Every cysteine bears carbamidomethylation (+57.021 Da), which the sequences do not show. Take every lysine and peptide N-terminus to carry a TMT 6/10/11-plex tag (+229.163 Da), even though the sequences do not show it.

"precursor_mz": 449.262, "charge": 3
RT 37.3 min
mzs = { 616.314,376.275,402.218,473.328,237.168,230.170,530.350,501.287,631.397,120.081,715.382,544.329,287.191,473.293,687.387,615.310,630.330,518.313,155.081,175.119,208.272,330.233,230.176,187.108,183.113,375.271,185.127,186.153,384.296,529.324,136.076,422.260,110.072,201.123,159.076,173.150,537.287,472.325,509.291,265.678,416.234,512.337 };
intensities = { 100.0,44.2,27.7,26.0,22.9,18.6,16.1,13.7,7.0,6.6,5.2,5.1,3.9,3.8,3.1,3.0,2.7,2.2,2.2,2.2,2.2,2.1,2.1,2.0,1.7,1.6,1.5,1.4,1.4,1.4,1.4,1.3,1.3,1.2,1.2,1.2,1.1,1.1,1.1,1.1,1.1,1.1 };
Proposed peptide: GDVDVTGPK
Probability correct: 99%
Modified residues: only the fixed ones
Molecular formula: C53[13C]8H102N12[15N]2O19
Monoisotopic mass: 1344.7655 Da
Bonds covered: 8 of 8
Protein match: Neuroblast differentiation-associated protein AHNAK (AHNAK, Q09666)
Protein positions: 2851-2859
Protein's organism: Homo sapiens
Neutral mass: 1344.764 Da
Residues the ladder does not order: none
Ion assignments:
y1: 376.275
y2: 473.328
y2(2+): 237.168
y3: 530.350
y3(2+): 265.678
y4: 631.397
b1: 287.191
b2: 402.218
b3: 501.287
b4: 616.314
b5: 715.382
y3-H2O: 512.337
a3: 473.293
a5: 687.387
GP internal: 155.081
TG internal: 159.076
VT-H2O internal: 183.113
VT internal: 201.123
cleaved tag: 230.170

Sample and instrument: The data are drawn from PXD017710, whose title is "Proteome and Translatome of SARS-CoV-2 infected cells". Sample organism: Homo sapiens. Sample conditions: run type: fraction series; material: cells; fraction: 3. The digest was prepared with trypsin. Run on Q Exactive HF, fragmented with HCD.